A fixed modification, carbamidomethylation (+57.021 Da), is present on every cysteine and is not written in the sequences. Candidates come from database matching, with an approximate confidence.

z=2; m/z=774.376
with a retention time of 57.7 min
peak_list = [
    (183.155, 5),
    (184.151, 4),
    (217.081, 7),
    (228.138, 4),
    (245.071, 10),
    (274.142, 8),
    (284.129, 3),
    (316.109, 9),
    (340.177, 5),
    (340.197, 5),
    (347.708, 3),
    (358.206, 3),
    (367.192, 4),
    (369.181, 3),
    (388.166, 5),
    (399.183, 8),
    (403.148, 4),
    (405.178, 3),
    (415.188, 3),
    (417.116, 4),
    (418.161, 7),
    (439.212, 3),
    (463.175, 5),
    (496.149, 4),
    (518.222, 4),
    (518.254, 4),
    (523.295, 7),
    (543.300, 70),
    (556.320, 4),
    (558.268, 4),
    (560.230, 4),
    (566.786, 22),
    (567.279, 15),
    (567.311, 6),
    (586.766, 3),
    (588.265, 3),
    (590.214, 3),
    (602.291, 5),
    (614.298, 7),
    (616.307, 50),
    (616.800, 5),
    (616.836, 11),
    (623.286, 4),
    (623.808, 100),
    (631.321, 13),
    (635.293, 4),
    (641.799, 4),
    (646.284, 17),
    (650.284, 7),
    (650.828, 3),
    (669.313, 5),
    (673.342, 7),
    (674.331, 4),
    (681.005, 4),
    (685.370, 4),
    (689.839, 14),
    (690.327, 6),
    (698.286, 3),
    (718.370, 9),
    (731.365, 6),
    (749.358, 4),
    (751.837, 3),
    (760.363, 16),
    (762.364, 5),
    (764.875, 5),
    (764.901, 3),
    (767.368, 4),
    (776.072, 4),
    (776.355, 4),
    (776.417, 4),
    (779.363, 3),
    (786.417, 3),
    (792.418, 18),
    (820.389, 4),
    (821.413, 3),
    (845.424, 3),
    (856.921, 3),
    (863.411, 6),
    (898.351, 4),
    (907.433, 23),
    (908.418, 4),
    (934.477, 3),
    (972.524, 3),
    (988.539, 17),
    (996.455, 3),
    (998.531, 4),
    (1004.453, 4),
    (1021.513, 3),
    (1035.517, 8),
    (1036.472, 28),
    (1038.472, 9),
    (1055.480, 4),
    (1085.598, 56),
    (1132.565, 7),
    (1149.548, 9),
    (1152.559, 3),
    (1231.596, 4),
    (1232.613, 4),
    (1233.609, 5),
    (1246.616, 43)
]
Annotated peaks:
623.808 → y10^2
1246.616 → y10
1036.472 → y8
907.433 → y7
760.363 → y6
631.321 → y5
1149.548 → y9
274.142 → a3
399.183 → b4
614.298 → y5-17
673.342 → y11^2
388.166 → internal CIN
340.197 → y3-18
358.206 → y3
Top candidate: DSVPLEFECINPK
Estimated confidence: almost certain, 99%
Mods: only the fixed ones; Explained intensity: 30%; Backbone bonds with an ion: 8 of 12; Source protein: Copine-2 (CPNE2, Q96FN4); Protein positions: 257-269

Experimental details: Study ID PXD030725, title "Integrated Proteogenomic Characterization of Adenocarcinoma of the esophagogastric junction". Organism: Homo sapiens. Tissue ground under liquid nitrogen, lysed, TCA precipitated, trypsin digested; phosphopeptides enriched by IMAC; nanoElute reversed-phase gradient, timsTOF Pro in PASEF mode. Experimental condition: material: esophagogastric junction tissue. Digestion of the proteins employed trypsin.